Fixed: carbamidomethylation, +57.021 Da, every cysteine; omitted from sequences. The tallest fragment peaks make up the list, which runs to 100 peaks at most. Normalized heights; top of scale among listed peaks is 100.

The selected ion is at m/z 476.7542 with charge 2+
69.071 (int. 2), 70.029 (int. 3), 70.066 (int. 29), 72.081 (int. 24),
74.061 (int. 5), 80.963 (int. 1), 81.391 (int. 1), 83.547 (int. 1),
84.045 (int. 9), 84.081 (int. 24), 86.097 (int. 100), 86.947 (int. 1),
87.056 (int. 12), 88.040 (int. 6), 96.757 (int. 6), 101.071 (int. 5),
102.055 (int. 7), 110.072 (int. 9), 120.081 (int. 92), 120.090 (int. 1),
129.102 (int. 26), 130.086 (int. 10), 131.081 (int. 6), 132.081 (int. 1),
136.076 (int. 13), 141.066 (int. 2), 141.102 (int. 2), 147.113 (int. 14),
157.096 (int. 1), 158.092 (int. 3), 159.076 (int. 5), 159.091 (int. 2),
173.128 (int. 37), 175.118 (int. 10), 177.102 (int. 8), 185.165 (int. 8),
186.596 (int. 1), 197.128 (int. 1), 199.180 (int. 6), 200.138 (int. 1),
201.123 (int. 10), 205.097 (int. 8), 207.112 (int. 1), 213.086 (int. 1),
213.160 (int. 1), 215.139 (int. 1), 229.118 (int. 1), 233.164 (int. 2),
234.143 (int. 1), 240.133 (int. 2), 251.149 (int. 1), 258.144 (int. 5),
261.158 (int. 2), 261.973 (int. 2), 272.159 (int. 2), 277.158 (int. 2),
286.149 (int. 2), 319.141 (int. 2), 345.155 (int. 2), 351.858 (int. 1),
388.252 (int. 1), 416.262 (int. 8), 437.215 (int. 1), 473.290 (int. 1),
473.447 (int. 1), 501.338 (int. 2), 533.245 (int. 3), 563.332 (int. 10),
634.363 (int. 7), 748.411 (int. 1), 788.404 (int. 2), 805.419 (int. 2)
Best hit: FGNAFLQR [very strong]
PTMs: none
Molecular formula: C44H65N13O11
Calculated mass: 951.4926 Da
Intensity explained: 49%
Bonds covered: 6 of 7
Protein: Uncharacterized protein (TRIADDRAFT_18691, B3RLI5)
Location: 126-133
Neutral mass: 951.494 Da
Fragment matches:
175.118 → y1 +R
416.262 → y3 +LQ
563.332 → y4 +F
634.363 → y5 +A
748.411 → y6 +N
805.419 → y7 +G
205.097 → b2 +FG
319.141 → b3 +N
158.092 → y1-NH3
286.149 → y2-NH3
788.404 → y7-NH3
177.102 → a2
233.164 → internal FL-CO
261.158 → internal FL
84.045 → Q-NH3 immonium
86.097 → L/I immonium
87.056 → N immonium
101.071 → Q immonium
120.081 → F immonium

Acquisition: Origin (species): Trichoplax sp. H2. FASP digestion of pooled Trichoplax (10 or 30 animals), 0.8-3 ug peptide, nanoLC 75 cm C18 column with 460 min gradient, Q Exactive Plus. Sample conditions: material: whole animals. Digested with trypsin. Spectra were acquired by HCD fragmentation.